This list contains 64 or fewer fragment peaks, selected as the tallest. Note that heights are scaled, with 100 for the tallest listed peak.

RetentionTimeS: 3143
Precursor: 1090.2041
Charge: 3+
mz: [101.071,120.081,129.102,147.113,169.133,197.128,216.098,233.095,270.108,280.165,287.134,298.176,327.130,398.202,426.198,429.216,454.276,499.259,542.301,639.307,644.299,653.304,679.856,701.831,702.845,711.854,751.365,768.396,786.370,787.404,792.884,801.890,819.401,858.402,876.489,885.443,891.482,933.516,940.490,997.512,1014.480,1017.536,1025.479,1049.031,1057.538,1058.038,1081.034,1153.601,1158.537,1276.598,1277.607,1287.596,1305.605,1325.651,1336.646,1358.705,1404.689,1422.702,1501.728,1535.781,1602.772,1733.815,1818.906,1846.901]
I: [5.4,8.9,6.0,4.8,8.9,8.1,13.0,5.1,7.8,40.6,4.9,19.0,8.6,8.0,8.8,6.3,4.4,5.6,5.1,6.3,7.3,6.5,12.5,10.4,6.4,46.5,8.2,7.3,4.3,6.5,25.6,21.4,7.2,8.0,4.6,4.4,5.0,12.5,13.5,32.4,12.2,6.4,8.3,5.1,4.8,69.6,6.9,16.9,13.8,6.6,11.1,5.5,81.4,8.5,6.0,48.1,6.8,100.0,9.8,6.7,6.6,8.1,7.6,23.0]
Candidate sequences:
- SQAEDVRVEGSFPVTMLPGDGVGPELM[Oxidation]HAVK (confidence 0.99)
Modified residues: oxidation on M27
Matched intensity: 84%
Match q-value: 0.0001
Protein: Isocitrate dehydrogenase [NAD] subunit beta, mitochondrial (IDH3B, O43837)
Organism: Homo sapiens
Order not fixed by the main ion series: S1-Q2, E4-R7, G10-S11, G19-D20, G21-V22, P24-M27, H28-V30
Assignments:
101.071 imm. Q
120.081 imm. F
129.102 y1-H2O
147.113 y1
169.133 int(PV-CO)
197.128 int(PV)
216.098 b2
233.095 int(TM)
270.108 b3-NH3
280.165 int(PVT-H2O)
287.134 b3
298.176 int(PVT)
327.130 int(PGDG)
426.198 int(PGDGV)
429.216 int(PVTM)
454.276 y4
499.259 y9 2+
542.301 int(PVTML)
644.299 b12-H2O 2+
653.304 b12 2+
679.856 y14-CH4SO 2+
701.831 b13 2+
702.845 y14-H2O 2+
711.854 y14 2+
751.365 b14 2+
768.396 y15 2+
786.370 b7
792.884 b15-H2O 2+
801.890 b15 2+
858.402 b16-H2O 2+
876.489 y8-CH4SO
885.443 b8
933.516 y9-CH4SO
940.490 y8
997.512 y9
1014.480 b9
1153.601 y11
1158.537 b11
1277.607 a12
1287.596 b12-H2O
1305.605 b12
1325.651 y13
1358.705 y14-CH4SO
1404.689 y14-H2O
1422.702 y14
1501.728 b14
1535.781 y15
1602.772 b15
1733.815 b16
1818.906 a17
1846.901 b17

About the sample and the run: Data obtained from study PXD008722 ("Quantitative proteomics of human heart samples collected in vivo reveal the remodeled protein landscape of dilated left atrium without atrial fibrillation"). The sample analysed here came from Homo sapiens. The sample: material: right atrium biopsy; clinical group: mitral valve regurgitation; fraction: 9. Cleaved with trypsin. Fragment spectra were generated by HCD and measured on Q Exactive.